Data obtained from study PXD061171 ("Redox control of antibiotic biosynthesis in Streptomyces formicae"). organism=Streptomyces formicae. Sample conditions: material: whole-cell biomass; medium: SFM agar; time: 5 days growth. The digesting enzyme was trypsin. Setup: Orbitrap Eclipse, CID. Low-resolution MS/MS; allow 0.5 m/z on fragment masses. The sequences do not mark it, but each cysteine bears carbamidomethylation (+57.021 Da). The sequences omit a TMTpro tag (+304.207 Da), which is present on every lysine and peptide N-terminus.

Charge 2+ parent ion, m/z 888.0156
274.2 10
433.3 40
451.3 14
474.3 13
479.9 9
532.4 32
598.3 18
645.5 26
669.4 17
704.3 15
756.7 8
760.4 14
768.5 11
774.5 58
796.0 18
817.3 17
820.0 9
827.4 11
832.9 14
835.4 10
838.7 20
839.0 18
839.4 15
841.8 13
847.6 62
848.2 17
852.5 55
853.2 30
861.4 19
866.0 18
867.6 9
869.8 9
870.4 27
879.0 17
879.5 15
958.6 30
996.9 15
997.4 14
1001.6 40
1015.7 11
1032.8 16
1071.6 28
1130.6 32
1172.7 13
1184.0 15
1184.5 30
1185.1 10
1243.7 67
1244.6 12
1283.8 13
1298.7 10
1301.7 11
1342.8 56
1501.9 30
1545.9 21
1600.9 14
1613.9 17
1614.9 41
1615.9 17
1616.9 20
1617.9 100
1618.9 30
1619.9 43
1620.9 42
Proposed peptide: QVLELALTEAEVR (confidence 99%)
Elemental formula: C72[13C]7H136N18[15N]2O25; Theoretical neutral mass: 1774.0161 Da; Precursor mass error: +0.3 ppm; Intensity explained: 38%; Cleavages seen: 10 of 12; Protein's organism: Streptomyces formicae; Observed mass: 1774.017 Da
Assignments:
274.2	y2+
433.3	b1+
474.3	y4+
532.4	b2+
645.5	b3+
704.3	y6+
774.5	b4+
817.3	y7+
879.0	precursor-H2O++
958.6	b6+
1001.6	y9+
1071.6	b7+
1130.6	y10+
1172.7	b8+
1243.7	y11+
1244.6	y11+ isotope
1283.8	b9-H2O+
1301.7	b9+
1342.8	y12+
1501.9	b11+
1600.9	b12+